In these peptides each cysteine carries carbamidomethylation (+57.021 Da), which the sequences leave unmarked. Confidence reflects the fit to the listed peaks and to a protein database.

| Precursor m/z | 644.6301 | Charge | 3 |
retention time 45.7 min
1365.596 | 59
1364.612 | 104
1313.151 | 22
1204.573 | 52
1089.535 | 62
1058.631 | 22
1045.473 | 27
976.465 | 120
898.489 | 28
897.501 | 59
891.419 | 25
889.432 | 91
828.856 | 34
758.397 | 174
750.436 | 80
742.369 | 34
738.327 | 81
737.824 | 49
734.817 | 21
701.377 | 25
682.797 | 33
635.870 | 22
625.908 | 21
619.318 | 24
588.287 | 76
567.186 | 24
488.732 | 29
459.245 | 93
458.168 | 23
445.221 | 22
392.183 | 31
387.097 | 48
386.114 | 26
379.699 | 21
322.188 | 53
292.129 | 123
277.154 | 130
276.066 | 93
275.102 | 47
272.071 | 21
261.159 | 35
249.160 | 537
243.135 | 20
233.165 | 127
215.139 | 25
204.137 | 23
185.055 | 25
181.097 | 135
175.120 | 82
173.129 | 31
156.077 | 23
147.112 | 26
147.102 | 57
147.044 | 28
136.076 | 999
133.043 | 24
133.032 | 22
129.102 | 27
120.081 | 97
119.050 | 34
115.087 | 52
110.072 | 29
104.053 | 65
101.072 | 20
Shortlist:
* YIYQCDLSMGLEHFR | 99%
PTMs: only the fixed ones; Monoisotopic mass: 1930.8706 Da; Matched intensity: 72%; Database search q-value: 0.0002; Precursor neutral mass: 1930.868 Da; Specificity: one end was not made by the enzyme; Residues whose order the peaks leave open: Y1-I2, Y3-Q4
Peak annotations:
136.08	Imm-Y
249.16	a2
758.40	y6
277.15	b2
292.13	YQ internal
976.47	y8
1364.61	y11
120.08	Imm-F
276.07	CD internal
459.25	y3
889.43	y7
175.12	y1
738.33	y12-NH3^2
588.29	y4
104.05	Imm-M
1089.54	y9
322.19	y2
1204.57	y10
737.82	y12-H2O^2
682.80	y11^2
488.73	y8^2
110.07	Imm-H
215.14	LE-CO internal
701.38	y5
133.04	Imm-C(cam)
567.19	YQCD internal
445.22	y7^2
379.70	y6^2
101.07	Imm-Q
243.14	LE internal

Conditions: Proteolysis was carried out with trypsin. Acquired on Q Exactive HF with HCD.